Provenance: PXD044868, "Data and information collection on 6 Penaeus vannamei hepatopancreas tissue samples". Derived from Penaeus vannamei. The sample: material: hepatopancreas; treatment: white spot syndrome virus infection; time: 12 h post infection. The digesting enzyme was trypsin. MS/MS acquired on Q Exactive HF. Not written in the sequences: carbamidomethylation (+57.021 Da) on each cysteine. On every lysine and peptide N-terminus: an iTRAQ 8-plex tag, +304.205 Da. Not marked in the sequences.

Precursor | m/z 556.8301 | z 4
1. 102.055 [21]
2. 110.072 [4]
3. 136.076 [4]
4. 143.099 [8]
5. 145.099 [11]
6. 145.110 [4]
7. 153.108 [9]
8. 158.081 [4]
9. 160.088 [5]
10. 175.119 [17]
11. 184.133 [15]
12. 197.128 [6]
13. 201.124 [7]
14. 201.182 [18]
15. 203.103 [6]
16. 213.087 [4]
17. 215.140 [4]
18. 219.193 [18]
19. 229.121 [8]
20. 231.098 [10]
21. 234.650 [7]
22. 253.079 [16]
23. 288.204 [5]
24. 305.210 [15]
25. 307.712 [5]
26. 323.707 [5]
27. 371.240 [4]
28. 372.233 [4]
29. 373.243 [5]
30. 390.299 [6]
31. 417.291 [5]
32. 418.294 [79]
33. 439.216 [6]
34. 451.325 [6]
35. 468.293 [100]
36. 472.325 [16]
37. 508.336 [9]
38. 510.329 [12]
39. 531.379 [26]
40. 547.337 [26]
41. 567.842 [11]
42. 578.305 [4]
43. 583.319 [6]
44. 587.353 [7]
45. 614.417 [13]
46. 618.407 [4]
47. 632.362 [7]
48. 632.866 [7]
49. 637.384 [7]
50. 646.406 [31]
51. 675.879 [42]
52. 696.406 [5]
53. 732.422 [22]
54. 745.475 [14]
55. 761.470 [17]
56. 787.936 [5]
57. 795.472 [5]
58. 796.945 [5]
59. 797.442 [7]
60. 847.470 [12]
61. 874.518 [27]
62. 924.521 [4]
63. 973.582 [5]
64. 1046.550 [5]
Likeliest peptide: LITELSEDKDAILR (99%)
Elemental formula: C84[13C]14H170N24[15N]2O31; Monoisotopic mass: 2223.2936 Da; Intensity explained: 43%; Neutral mass: 2223.291 Da; Residues the ladder does not order: A11-I12
Peak assignments: 418.294 -> b1, 675.879 -> y9++, 531.379 -> b2, 732.422 -> y10++, 102.055 -> imm E, 175.119 -> y1, 761.470 -> b4, 472.325 -> y4, 305.210 -> tag ion, 614.417 -> b3-H2O, 510.329 -> y6++, 847.470 -> y12++, 567.842 -> y7++, 587.353 -> y5, 797.442 -> y11++ iso1, 632.866 -> y8++ iso1, 632.362 -> y8++, 390.299 -> a1, 796.945 -> y11++, 288.204 -> y2, 787.936 -> y11-H2O++